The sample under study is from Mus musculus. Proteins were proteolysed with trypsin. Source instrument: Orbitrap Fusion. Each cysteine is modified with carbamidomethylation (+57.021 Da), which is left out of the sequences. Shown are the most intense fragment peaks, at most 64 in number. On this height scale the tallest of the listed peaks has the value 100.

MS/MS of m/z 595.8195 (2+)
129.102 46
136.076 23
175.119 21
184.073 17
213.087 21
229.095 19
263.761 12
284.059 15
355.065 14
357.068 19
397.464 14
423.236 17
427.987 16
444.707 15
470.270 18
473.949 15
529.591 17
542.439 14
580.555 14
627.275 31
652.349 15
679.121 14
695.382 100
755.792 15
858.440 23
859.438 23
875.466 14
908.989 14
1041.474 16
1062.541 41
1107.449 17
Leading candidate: KGFYPQPTPR
ID confidence: 99%
Other contenders: none
Modified residues: none; Chemical formula: C56H83N15O14; Precursor error: +0.0 ppm; Matched intensity: 37%; Bonds covered: 5 of 9; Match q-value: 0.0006; Neutral mass: 1189.624 Da; Residues whose order the peaks leave open: G2-F3, P5-Q6, P7-P9
Identified fragments: Imm-Y 136.076, y1 175.119, y4 470.270, y6 695.382, y7 858.440, y7 isotope 859.438, y9 1062.541